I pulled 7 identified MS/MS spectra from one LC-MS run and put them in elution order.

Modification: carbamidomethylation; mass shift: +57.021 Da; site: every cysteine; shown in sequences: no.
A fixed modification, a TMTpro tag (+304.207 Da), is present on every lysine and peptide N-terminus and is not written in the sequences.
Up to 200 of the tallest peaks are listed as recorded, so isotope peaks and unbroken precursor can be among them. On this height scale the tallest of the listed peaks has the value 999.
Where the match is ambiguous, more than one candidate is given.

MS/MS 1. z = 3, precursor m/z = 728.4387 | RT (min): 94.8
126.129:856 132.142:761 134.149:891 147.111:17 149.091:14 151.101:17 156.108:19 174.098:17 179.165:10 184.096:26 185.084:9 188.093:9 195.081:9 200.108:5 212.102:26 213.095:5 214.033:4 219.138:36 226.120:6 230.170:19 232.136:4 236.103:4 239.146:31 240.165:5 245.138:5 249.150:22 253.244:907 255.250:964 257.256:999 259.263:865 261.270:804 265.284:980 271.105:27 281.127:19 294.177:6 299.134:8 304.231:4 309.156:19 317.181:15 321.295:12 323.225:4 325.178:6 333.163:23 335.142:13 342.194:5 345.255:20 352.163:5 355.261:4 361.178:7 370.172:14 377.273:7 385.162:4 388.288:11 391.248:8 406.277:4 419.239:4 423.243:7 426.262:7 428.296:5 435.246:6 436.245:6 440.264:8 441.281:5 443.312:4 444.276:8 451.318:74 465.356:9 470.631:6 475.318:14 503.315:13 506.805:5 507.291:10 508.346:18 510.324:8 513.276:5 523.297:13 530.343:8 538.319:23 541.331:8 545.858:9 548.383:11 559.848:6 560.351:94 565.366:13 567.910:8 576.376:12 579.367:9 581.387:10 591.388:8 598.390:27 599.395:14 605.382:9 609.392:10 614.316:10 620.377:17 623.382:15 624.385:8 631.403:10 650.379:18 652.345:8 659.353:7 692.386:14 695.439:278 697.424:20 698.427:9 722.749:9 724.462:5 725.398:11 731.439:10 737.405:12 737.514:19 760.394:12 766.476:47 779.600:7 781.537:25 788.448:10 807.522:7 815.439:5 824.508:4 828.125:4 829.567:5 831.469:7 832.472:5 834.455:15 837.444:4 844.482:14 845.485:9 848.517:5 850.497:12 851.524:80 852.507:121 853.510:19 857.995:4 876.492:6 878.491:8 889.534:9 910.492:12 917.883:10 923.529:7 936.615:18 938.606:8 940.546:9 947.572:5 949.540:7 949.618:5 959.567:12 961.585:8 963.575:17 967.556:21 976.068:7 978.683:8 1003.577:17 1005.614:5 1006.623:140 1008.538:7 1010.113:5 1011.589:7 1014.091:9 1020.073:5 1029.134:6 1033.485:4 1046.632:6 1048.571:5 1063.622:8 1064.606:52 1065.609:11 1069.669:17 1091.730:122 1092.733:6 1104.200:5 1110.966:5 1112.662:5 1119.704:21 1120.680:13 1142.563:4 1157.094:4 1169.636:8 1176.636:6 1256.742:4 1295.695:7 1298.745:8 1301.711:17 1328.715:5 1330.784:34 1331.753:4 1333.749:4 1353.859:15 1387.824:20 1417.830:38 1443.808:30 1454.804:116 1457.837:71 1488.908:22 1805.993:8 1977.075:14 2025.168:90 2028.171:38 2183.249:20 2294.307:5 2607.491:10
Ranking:
#1 KDPGIPNSAPFK, 90%
Fragment matches: 451.318 [y1], 598.390 [y2], 695.439 [y3], 766.476 [y4], 967.556 [y6], 1064.606 [y7], 1331.753 [y10], 737.514 [b1], 1006.623 [b4], 1119.704 [b5], 560.351 [b5++], 1330.784 [b7], 1417.830 [b8], 949.540 [y6-H2O], 857.995 [b11-H2O++], 722.749 [p-NH3+++], 126.129 [tag reporter], 132.142 [tag reporter], 134.149 [tag reporter], 599.395 [y2 iso1], 1065.609 [y7 iso1]

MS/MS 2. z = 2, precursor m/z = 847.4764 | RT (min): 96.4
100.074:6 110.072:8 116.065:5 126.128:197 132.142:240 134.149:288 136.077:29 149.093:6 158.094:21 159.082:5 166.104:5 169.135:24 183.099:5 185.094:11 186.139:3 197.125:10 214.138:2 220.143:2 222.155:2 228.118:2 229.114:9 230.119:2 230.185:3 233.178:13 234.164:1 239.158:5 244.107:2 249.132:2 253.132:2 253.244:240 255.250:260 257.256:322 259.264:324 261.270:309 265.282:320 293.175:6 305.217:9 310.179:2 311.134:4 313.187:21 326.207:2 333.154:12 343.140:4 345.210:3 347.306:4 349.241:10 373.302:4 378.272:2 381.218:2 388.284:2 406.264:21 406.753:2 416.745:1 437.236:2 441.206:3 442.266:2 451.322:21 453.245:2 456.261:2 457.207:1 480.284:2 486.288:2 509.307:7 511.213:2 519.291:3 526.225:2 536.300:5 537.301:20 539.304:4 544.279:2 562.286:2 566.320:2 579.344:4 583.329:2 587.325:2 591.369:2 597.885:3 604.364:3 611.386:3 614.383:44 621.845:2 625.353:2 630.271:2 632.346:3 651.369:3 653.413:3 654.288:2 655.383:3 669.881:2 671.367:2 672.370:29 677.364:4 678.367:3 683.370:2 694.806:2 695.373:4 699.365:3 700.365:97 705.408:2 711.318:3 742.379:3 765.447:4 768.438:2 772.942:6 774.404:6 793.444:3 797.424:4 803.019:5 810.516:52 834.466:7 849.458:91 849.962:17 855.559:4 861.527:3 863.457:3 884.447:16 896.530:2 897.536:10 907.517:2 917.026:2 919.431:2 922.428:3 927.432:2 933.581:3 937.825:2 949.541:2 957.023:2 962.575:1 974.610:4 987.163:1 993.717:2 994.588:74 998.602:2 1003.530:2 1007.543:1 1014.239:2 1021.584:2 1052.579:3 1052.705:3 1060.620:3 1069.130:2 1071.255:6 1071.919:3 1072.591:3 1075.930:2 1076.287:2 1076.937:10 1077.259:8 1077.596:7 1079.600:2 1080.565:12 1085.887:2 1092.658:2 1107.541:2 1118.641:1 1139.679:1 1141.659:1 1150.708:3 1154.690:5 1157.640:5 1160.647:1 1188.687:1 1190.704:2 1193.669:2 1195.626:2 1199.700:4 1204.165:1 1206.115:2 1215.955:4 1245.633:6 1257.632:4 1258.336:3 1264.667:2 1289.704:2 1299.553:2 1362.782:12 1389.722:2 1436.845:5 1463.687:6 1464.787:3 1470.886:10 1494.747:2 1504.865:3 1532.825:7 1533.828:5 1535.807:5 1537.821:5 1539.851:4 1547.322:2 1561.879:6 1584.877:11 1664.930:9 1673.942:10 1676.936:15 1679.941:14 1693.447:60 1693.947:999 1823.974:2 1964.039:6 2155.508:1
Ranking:
#1 TMYPSPVYK, 90%
Fragment matches: 451.322 [y1], 614.383 [y2], 810.516 [y4], 897.536 [y5], 994.588 [y6], 1157.640 [y7], 406.264 [b1], 537.301 [b2], 700.365 [b3], 797.424 [b4], 884.447 [b5], 1080.565 [b7], 519.291 [b2-H2O], 378.272 [a1], 509.307 [a2], 672.370 [a3], 1052.579 [a7], 1693.947 [p], 136.077 [immonium Y], 126.128 [tag reporter], 132.142 [tag reporter], 134.149 [tag reporter]

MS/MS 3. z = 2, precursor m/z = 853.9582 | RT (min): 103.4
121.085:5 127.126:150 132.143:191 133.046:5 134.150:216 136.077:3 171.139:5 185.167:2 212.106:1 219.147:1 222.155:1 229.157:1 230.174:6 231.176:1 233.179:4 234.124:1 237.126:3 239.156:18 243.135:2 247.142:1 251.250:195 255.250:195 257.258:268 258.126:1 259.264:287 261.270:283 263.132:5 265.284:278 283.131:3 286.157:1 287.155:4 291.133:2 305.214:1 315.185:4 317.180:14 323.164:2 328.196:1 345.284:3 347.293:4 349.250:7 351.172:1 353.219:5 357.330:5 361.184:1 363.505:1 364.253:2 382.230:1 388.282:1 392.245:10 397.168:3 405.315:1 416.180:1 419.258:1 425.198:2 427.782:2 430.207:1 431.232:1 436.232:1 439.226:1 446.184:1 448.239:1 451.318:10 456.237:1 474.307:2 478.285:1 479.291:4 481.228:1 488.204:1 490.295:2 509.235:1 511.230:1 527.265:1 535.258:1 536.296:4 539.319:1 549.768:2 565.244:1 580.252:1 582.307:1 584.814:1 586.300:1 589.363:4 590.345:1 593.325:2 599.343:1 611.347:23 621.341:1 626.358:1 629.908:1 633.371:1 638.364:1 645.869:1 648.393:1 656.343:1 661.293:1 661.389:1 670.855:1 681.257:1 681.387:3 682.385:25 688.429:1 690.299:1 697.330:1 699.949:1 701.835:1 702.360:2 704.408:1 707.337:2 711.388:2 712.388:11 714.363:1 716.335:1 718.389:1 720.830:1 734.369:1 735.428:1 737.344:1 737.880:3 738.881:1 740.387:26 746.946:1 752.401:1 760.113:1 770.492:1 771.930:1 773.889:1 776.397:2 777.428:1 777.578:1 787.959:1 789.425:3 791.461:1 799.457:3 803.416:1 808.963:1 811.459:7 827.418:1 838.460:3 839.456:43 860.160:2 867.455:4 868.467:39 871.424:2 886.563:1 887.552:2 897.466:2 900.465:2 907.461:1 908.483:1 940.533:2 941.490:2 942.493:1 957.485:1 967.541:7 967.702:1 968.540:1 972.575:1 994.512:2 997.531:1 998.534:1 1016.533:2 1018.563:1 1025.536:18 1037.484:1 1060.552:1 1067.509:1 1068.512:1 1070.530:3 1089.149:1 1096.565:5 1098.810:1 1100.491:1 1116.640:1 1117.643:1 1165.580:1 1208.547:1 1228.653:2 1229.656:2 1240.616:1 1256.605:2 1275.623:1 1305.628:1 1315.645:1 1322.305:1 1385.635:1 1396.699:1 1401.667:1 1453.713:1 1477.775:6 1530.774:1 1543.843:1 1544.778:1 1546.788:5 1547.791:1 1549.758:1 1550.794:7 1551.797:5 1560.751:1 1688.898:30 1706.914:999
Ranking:
#1 SSGGFVWACK, 90%
Fragment matches: 451.318 [y1], 611.347 [y2], 682.385 [y3], 868.467 [y4], 967.541 [y5], 1228.653 [y8], 392.245 [b1], 536.296 [b3], 593.325 [b4], 740.387 [b5], 839.456 [b6], 1025.536 [b7], 1096.565 [b8], 1256.605 [b9], 364.253 [a1], 712.388 [a5], 811.459 [a6], 1706.914 [p], 305.214 [whole tag], 127.126 [tag reporter], 132.143 [tag reporter], 134.150 [tag reporter], 968.540 [y5 iso1], 1229.656 [y8 iso1]

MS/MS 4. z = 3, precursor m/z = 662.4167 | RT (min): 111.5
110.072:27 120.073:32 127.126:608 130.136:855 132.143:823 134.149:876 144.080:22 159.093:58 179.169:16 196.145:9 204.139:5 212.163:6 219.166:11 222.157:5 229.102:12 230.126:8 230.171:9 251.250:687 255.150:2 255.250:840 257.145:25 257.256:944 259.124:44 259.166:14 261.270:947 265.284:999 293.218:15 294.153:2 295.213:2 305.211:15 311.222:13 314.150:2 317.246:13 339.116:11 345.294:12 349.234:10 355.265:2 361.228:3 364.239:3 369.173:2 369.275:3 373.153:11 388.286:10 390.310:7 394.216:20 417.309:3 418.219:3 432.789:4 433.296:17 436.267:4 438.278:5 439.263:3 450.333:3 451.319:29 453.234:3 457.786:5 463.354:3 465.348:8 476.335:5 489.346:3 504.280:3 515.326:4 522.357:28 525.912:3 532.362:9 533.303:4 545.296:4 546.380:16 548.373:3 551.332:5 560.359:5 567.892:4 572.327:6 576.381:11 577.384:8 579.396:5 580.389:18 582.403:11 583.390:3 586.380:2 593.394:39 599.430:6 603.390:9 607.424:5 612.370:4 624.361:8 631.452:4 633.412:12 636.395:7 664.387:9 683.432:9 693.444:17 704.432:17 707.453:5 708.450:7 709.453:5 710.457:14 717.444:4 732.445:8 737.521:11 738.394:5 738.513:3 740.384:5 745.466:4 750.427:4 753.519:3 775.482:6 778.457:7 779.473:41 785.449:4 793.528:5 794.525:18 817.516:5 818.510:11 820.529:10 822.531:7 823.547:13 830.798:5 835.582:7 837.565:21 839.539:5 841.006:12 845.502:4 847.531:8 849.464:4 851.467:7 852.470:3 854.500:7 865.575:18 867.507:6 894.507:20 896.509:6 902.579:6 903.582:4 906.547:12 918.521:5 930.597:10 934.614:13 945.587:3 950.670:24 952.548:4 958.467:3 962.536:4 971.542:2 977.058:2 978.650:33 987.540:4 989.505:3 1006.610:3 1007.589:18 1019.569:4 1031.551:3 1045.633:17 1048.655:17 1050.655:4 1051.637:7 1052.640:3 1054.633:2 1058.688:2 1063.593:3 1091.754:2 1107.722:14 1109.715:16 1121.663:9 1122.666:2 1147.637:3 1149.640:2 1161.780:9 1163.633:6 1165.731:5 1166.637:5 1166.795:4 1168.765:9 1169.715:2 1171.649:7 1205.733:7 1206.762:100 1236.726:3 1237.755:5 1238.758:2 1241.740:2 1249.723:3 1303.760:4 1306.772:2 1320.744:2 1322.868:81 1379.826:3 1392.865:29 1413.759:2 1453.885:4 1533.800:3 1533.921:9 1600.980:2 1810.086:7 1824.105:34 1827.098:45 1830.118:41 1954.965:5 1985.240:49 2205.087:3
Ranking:
#1 KQILDWAAK, 90%
Fragment matches: 451.319 [y1], 522.357 [y2], 593.394 [y3], 779.473 [y4], 894.507 [y5], 1007.589 [y6], 737.521 [b1], 865.575 [b2], 433.296 [b2++], 978.650 [b3], 1091.754 [b4], 546.380 [b4++], 1206.762 [b5], 1392.865 [b6], 732.445 [b7++], 837.565 [a2], 950.670 [a3], 1985.240 [p], 159.093 [immonium W], 127.126 [tag reporter], 130.136 [tag reporter], 132.143 [tag reporter], 134.149 [tag reporter]

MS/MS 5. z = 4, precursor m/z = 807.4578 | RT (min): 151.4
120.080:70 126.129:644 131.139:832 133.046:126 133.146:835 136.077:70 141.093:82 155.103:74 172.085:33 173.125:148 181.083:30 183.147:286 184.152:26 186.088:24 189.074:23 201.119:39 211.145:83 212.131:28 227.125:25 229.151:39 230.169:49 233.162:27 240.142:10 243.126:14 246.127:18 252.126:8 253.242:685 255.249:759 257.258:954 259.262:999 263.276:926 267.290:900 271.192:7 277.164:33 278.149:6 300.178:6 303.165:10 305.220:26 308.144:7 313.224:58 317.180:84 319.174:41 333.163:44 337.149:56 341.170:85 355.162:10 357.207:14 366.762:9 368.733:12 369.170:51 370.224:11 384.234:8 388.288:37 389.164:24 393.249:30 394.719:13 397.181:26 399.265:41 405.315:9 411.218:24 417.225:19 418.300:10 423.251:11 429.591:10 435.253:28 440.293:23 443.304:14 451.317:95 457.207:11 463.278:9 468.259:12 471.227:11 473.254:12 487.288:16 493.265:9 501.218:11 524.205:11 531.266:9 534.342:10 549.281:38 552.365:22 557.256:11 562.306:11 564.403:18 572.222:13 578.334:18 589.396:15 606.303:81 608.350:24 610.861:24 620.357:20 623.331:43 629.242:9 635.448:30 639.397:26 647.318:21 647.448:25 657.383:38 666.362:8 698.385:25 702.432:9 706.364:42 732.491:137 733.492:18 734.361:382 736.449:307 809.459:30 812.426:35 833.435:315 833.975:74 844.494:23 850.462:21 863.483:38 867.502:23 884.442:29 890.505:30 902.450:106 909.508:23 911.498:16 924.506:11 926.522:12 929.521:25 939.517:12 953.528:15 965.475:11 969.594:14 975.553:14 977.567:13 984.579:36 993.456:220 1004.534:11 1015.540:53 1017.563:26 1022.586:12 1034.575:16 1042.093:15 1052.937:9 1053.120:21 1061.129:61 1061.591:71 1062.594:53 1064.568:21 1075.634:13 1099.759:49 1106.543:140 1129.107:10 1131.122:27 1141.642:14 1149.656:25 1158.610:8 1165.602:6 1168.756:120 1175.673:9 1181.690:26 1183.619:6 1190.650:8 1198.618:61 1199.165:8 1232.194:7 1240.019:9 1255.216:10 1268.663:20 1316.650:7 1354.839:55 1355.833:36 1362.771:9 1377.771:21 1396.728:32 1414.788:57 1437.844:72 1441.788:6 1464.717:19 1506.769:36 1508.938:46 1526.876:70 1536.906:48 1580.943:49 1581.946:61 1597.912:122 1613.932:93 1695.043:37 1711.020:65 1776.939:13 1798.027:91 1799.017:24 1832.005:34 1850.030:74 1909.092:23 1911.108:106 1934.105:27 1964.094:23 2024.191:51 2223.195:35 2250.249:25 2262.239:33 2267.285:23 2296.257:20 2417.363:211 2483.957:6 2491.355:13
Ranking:
#1 EDGQVCLPLISIENWKPSTK, 99%
Fragment matches: 451.317 [y1], 552.365 [y2], 639.397 [y3], 736.449 [y4], 368.733 [y4++], 1168.756 [y5], 1354.839 [y6], 1597.912 [y8], 1798.027 [y10], 1911.108 [y11], 2024.191 [y12], 1061.129 [y13++], 549.281 [b2], 606.303 [b3], 734.361 [b4], 833.435 [b5], 993.456 [b6], 1106.543 [b7], 2491.355 [b16], 890.505 [y10-H2O++], 531.266 [b2-H2O], 706.364 [a4], 126.129 [tag reporter], 131.139 [tag reporter], 133.146 [tag reporter], 1355.833 [y6 iso1], 1799.017 [y10 iso1]

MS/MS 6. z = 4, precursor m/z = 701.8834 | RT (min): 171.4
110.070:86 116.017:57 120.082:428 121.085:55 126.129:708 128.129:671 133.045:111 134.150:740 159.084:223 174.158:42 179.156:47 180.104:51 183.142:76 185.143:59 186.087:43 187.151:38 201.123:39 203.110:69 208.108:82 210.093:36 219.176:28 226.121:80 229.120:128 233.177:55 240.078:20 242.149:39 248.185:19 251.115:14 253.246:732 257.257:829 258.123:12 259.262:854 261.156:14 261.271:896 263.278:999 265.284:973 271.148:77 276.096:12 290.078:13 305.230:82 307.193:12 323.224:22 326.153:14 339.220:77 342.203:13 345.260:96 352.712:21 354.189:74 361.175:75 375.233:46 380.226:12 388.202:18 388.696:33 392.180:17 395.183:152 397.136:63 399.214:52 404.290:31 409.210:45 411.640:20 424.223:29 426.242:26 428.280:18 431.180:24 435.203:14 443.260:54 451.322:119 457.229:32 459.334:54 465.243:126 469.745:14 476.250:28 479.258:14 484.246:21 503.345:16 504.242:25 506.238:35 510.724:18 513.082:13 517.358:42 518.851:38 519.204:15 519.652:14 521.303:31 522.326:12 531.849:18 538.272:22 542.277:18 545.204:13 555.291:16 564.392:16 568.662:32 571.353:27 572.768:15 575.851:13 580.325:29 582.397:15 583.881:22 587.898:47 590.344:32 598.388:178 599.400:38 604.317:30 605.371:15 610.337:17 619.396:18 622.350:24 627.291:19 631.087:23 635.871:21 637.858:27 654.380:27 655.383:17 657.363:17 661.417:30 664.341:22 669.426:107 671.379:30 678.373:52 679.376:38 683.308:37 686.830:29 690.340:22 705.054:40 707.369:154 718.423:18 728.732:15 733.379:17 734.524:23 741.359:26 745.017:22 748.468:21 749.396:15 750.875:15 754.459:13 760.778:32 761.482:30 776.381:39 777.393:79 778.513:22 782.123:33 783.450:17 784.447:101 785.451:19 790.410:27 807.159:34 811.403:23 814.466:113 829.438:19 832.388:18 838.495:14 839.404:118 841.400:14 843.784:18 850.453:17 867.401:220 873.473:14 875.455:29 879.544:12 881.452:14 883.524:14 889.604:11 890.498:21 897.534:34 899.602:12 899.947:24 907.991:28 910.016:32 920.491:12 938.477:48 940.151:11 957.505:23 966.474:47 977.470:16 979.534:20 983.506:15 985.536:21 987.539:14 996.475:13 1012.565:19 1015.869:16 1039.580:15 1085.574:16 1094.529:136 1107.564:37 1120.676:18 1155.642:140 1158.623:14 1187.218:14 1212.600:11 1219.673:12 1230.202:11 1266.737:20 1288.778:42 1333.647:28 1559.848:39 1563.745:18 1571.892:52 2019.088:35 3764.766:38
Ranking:
#1 CIECVQPQSLQFIIDAFK, 90%
Fragment matches: 451.322 [y1], 598.388 [y2], 669.426 [y3], 784.447 [y4], 897.534 [y5], 465.243 [b1], 707.369 [b3], 867.401 [b4], 966.474 [b5], 1094.529 [b6], 839.404 [a4], 938.477 [a5], 120.082 [immonium F], 126.129 [tag reporter], 128.129 [tag reporter], 134.150 [tag reporter], 121.085 [immonium F iso1], 785.451 [y4 iso1]

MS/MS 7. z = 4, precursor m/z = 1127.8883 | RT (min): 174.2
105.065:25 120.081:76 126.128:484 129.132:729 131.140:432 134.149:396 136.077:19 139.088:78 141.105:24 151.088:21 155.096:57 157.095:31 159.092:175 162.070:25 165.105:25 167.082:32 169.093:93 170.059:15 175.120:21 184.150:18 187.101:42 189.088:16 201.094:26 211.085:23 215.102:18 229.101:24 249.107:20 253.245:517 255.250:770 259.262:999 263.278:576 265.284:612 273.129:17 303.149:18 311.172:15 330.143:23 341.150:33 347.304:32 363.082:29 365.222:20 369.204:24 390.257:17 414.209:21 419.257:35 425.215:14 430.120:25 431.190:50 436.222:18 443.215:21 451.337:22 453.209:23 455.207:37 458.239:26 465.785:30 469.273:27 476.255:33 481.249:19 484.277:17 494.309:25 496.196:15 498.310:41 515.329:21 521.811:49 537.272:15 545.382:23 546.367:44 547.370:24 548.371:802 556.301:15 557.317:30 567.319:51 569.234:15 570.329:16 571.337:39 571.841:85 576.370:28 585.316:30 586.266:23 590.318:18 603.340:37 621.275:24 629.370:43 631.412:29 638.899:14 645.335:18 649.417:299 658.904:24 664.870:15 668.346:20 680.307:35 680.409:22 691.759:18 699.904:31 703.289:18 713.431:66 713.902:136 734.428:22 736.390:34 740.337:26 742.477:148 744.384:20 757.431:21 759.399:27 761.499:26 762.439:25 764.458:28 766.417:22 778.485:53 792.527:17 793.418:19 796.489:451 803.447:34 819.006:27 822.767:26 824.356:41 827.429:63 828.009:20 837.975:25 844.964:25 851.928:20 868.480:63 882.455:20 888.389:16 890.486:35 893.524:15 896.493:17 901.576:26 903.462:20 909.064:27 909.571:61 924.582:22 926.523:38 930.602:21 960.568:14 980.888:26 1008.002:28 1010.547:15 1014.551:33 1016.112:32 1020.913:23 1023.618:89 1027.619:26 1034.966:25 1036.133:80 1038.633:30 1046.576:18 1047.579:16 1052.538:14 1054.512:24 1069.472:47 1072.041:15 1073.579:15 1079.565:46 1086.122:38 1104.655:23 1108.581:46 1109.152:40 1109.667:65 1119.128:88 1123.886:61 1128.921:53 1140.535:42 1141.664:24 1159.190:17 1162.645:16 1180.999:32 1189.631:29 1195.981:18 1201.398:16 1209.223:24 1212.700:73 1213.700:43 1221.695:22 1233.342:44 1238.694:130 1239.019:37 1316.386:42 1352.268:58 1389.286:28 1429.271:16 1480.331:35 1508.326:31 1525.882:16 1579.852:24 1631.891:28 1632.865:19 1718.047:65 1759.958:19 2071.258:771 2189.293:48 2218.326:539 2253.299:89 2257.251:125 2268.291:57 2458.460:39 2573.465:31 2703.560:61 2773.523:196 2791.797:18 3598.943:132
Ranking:
#1 NPILWNVADVVIKFPEEEAPSTVLSQNLFTPK, 90%
Fragment matches: 548.371 [y2], 649.417 [y3], 796.489 [y4], 909.571 [y5], 1023.618 [y6], 1238.694 [y8], 419.257 [b1], 742.477 [b4], 1141.664 [b7], 1212.700 [b8], 1525.882 [b11], 2071.258 [b13], 1036.133 [b13++], 2218.326 [b14], 1109.667 [b14++], 2573.465 [b17], 2773.523 [b19], 631.412 [y3-H2O], 778.485 [y4-H2O], 1027.619 [b13-NH3++], 330.143 [int. SQN], 792.527 [int. VIKF], 120.081 [immonium F], 159.092 [immonium W], 126.128 [tag reporter], 129.132 [tag reporter], 131.140 [tag reporter], 134.149 [tag reporter], 1213.700 [b8 iso1]

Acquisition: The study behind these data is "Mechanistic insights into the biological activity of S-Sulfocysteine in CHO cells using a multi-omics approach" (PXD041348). The specimen is from Cricetulus griseus. The sample: run type: fraction series; strain: CHO-K1 GS; material: cells; extract: tryptic peptides, high pH reversed-phase fraction; fraction: fraction 4. Peptides were produced with trypsin as the protease. Instrument used: timsTOF Pro.